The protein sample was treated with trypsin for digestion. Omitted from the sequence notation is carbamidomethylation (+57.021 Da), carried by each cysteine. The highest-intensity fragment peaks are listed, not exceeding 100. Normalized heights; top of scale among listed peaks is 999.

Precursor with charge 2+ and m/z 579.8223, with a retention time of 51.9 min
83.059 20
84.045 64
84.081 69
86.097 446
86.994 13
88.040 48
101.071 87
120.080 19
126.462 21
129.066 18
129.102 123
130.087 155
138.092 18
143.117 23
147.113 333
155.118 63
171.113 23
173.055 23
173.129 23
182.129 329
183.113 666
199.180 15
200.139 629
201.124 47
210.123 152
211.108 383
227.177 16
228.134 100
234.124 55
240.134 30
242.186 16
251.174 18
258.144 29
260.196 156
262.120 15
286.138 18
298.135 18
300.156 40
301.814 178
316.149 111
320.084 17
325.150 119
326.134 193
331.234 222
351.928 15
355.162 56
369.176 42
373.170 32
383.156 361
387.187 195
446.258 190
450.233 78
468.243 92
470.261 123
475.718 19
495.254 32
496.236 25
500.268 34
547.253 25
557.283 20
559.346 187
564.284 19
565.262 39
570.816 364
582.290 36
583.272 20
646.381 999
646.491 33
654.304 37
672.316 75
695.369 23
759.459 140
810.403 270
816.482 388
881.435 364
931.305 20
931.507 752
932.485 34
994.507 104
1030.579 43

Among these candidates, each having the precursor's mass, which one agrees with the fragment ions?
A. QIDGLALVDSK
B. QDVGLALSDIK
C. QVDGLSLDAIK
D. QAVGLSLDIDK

QVDGLSLDAIK (C).

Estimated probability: 99%
Matched peaks:
imm Q-NH3	84.045
imm K-NH3	84.081
imm L/I	86.097
imm D	88.040
a1	101.071
y1-H2O	129.102
y1-NH3	130.087
int. GL-CO	143.117
y1	147.113
int. GL	171.113
int. DG	173.055
int. LS-CO	173.129
int. LS-H2O	183.113
a2	200.139
int. LS	201.124
b2-H2O	210.123
b2-NH3	211.108
b2	228.134
int. GLS-H2O	240.134
y2-H2O	242.186
int. GLS	258.144
y2	260.196
int. DGL	286.138
int. LDA	300.156
int. SLD	316.149
b3-H2O	325.150
b3-NH3	326.134
y3	331.234
int. DGLS	373.170
b4-NH3	383.156
int. SLDA	387.187
y4	446.258
b5-H2O	495.254
b5-NH3	496.236
y5	559.346
precursor-H2O^2	570.816
b6-H2O	582.290
b6-NH3	583.272
y6	646.381
b7-H2O	695.369
y7	759.459
b8-H2O	810.403
y8	816.482
b9-H2O	881.435
y9	931.507
y10	1030.579